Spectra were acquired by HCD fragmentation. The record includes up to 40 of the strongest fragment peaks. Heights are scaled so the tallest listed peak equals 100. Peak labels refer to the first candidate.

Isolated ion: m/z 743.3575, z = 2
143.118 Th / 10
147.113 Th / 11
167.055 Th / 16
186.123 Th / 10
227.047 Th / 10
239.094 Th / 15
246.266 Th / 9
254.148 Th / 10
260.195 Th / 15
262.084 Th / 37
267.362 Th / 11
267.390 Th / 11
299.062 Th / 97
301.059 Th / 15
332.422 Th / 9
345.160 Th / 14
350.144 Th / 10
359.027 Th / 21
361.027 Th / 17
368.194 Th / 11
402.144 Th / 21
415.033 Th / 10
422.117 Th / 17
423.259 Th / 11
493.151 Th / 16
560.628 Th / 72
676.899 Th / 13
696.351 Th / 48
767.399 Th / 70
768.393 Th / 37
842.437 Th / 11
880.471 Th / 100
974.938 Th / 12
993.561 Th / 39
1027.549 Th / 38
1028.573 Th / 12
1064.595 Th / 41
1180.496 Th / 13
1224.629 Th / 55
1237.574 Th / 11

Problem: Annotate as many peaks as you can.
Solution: 147.11 [y1], 260.20 [y2], 262.08 [b2], 345.16 [C(+57.02)AL internal], 422.12 [b3], 423.26 [y3], 493.15 [b4], 696.35 [y6], 767.40 [y7], 880.47 [y8], 993.56 [y9], 1064.60 [y10], 1224.63 [y11]

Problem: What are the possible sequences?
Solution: TC(+57.02)C(+57.02)ALLAGSEYLK (0.99)

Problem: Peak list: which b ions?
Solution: b2, b3 and b4.

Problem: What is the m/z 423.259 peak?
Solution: The ion y3 accounts for m/z 423.259: the last 3 residues (YLK), charge 1+.

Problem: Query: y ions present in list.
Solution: y1, y2, y3, y6, y7, y8, y9, y10 and y11.

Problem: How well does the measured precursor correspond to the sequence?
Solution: Referenced to the computed m/z of 743.3574, the error is +0.1 ppm.